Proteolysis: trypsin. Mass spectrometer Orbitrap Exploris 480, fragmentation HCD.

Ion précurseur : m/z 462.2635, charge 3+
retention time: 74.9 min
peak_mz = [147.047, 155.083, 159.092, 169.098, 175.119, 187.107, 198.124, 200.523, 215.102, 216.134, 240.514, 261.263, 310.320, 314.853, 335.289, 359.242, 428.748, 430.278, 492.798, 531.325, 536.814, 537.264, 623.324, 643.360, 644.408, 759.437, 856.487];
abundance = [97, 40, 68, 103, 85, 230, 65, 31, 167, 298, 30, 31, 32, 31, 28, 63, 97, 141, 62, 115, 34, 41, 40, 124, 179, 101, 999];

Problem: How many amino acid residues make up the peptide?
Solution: 13 residues long.

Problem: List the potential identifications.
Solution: VDVSKPDLTAALR - very high

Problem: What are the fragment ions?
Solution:
175.119,y1
359.242,y3
430.278,y4
531.325,y5
644.408,y6
759.437,y7
856.487,y8
428.748,y8(2+)
492.798,y9(2+)
643.360,y12(2+)
215.102,b2
187.107,a2
198.124,int SK-18
216.134,int SK

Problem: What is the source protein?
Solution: Vimentin (Vim, P20152), residues 258 to 270.